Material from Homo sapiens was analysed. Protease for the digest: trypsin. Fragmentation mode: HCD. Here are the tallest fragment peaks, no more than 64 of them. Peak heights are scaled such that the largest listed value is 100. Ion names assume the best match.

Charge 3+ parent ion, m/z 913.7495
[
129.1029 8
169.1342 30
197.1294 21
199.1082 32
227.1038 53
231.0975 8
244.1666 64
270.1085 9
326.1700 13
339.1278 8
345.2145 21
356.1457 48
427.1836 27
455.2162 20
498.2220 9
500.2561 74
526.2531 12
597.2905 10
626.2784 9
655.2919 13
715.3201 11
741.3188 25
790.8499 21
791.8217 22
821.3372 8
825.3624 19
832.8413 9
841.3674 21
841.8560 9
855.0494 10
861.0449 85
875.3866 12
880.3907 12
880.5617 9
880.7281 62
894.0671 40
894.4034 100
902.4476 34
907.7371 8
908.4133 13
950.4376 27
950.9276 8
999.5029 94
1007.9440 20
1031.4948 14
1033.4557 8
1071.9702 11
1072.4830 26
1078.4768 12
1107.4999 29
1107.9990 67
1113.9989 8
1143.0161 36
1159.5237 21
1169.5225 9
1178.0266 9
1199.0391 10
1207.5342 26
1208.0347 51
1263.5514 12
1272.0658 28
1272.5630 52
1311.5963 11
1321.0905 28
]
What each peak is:
244.17	y2
345.21	y3
902.45	y8
999.50	y9
500.26	y9^2
1159.52	y10
950.44	y17^2
1007.94	y18^2
1071.97	y19^2
1107.50	y20^2
1143.02	y21^2
1207.53	y22^2
1272.07	y23^2
880.73	y24^3
197.13	b2
326.17	b3
455.22	b4
526.25	b5
597.29	b6
1311.60	b12
790.85	b15^2
129.10	y1-18
1199.04	y22-17^2
1263.55	y23-17^2
169.13	a2
907.74	precursor-18^3
270.11	PGD internal
356.15	PEE internal
427.18	PEEA internal
498.22	PEEAA internal
626.28	PEEAAQ internal
655.29	PPETTE internal
1108.00	y20^2+i
1208.03	y22^2+i
1272.56	y23^2+i
Peptide candidates:
1. VPEEAAQDRPMSPGDC(+57.02)PPETTETPK - almost certain, 99%
Mass error: +3.8 ppm | Backbone bonds with an ion: 14 of 24